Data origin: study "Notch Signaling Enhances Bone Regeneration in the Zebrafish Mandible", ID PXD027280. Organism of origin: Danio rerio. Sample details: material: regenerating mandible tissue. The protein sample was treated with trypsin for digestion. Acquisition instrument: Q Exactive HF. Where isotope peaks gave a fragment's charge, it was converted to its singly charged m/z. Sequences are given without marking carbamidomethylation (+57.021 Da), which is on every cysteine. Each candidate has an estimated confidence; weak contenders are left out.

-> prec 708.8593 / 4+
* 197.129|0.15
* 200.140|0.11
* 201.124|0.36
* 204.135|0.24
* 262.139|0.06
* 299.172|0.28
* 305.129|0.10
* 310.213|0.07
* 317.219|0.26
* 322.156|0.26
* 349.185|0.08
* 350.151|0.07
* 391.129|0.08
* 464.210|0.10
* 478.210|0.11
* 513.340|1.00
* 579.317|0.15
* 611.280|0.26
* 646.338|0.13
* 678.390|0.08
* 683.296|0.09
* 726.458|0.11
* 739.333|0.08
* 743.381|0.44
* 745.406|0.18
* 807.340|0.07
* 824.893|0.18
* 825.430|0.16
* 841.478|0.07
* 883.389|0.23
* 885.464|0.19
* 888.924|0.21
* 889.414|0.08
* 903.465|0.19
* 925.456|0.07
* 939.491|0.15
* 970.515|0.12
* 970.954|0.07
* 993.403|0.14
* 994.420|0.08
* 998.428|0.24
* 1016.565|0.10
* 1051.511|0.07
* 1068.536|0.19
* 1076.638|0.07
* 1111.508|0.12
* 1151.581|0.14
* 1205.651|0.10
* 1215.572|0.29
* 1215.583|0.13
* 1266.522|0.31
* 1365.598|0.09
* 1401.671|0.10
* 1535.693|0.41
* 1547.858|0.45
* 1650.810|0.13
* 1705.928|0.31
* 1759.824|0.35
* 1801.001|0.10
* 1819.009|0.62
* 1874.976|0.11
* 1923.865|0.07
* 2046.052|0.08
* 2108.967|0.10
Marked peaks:
  204.135 y2 +GK
  317.219 y3 +I
  513.340 y5 +PV
  726.458 y7 +NV
  841.478 y8 +D
  970.515 y9 +E
  1874.976 y16
  299.172 b3 +GIQ
  310.213 int PVI
  391.129 int TCE
Possible sequences: {"GIQVTCEVAPHHLFLCEDNVPVIGK": "90%"}
PTMs: only the fixed ones; Formula: C125H198N34O37S2; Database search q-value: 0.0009; Protein's organism: Danio rerio